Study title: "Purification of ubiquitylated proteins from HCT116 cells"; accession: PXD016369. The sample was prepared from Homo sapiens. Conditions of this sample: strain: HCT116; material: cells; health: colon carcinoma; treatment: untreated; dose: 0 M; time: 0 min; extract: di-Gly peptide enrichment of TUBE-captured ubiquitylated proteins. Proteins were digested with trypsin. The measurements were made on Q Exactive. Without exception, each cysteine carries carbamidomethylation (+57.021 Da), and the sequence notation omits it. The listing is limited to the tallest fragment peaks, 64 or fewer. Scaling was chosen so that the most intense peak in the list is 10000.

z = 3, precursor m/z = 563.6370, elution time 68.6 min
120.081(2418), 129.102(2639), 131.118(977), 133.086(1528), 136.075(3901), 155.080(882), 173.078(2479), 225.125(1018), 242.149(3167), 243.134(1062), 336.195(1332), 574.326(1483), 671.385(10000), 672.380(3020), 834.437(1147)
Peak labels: y6 (671.385), immonium Y (136.075), b2 (242.149), y5 (574.326), y6++ (336.195), y7 (834.437), EL internal (243.134), b2-NH3 (225.125), PG internal (155.080)
Call: LQELEK(gg)YPGIQTR
Confidence: 90%
Monoisotopic mass: 1687.8893 Da; Backbone bonds with an ion: 4 of 12; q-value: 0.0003; Protein: Dehydrogenase/reductase SDR family member 6 (BDH2, Q9BUT1); Position in protein: 43-55; Protein's organism: Homo sapiens; Residues the ladder does not order: L1-Q2, E3-K6, G9-R13